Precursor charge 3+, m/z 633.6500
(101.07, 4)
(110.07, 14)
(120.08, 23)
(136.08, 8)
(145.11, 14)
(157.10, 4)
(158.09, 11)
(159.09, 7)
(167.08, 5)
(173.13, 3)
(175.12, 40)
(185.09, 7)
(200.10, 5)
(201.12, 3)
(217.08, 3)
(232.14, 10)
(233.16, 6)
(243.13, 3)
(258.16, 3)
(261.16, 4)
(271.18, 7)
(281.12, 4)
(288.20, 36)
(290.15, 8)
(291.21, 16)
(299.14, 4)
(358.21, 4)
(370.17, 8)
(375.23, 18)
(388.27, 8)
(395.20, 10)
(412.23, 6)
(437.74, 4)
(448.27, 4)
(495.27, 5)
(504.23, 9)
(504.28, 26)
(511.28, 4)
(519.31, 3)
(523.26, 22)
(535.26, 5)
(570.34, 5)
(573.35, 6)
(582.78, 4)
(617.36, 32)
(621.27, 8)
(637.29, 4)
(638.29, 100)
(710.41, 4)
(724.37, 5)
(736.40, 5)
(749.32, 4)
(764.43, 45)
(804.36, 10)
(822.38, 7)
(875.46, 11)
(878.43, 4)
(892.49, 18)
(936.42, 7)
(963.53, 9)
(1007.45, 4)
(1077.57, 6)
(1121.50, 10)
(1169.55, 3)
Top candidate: [iTRAQ4plex]-SYQDPSNAQFLESIR (confidence 0.99)
Monoisotopic mass: 1897.9292 Da | Precursor mass error: -0.5 ppm | Matched intensity: 80% | Bonds covered: 13 of 14 | Protein match: NSFL1 cofactor p47 (Nsfl1c, Q9CZ44) | Location: 200-214 | Organism: Mus musculus | Residues the ladder does not order: P5-S6
Ions assigned: 101.07 (Q immonium), 120.08 (F immonium), 136.08 (Y immonium), 145.11 (tag ion), 157.10 (int(PS-CO)), 158.09 (y1-NH3+), 167.08 (int(PS-H2O)), 173.13 (int(SI-CO)), 175.12 (y1+), 185.09 (int(PS)), 200.10 (int(AQ)), 201.12 (int(SI)), 217.08 (int(ES)), 232.14 (b1+), 233.16 (int(FL-CO)), 243.13 (int(LE)), 261.16 (int(FL)), 271.18 (y2-NH3+), 281.12 (int(PSN-H2O)), 288.20 (y2+), 299.14 (int(PSN)), 358.21 (y3-NH3+), 370.17 (int(PSNA)), 375.23 (y3+), 395.20 (b2+), 437.74 (y7-H2O++), 495.27 (a3+), 504.28 (y4+), 523.26 (b3+), 617.36 (y5+), 621.27 (b4-NH3+), 638.29 (b4+), 764.43 (y6+), 804.36 (b6-H2O+), 822.38 (b6+), 875.46 (y7-NH3+), 892.49 (y7+), 936.42 (b7+), 963.53 (y8+), 1007.45 (b8+), 1077.57 (y9+)

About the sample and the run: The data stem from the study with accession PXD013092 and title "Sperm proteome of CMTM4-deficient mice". The sample was prepared from Mus musculus. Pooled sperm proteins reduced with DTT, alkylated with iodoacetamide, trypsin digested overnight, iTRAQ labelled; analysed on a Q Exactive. Protein cleavage by trypsin. Instrument: Q Exactive.